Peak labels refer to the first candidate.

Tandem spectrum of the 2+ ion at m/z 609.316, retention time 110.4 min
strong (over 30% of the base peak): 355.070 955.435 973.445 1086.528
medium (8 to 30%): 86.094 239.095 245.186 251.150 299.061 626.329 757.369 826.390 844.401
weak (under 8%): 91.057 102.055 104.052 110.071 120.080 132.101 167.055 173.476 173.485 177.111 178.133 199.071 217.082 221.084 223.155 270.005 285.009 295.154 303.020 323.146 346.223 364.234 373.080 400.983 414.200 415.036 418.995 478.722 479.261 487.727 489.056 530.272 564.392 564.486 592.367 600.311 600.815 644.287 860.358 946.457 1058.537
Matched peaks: [(132.10, "y1 +L"), (245.19, "y2 +I"), (251.15, "b2 +HL"), (364.23, "b3 +I"), (479.26, "b4 +D"), (626.33, "b5 +F"), (757.37, "b6 +M"), (844.40, "b7 +S"), (973.45, "b8 +E"), (1086.53, "b9 +I"), (346.22, "b3-18"), (826.39, "b7-18"), (955.44, "b8-18"), (223.16, "a2"), (1058.54, "a9"), (600.31, "precursor-18^2"), (199.07, "internal SE-18"), (217.08, "internal SE"), (86.09, "Imm-L/I"), (102.06, "Imm-E"), (104.05, "Imm-M"), (110.07, "Imm-H"), (120.08, "Imm-F")]
Possible peptides:
* HLIDFMSEIL: high
Calculated monoisotopic mass: 1216.6162 Da
Share of listed intensity explained: 73%
Bond coverage: 8 of 9
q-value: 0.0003
Protein match: Condensin complex subunit 2 (NCAPH, Q15003)
Residues: 132-141
Organism: Homo sapiens
Measured neutral mass: 1216.617 Da
Order taken from the database: H1-L2

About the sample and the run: The sample was prepared from Homo sapiens. Experimental condition: run type: fraction series; strain: SK-N-MC expressing HLA-A*02:01; material: cells; health: Ewing sarcoma; treatment: untreated; extract: HLA class I peptides (bb7.2 immunoprecipitation); fraction: 1. The samples were not digested with a protease. Recorded on Orbitrap Fusion.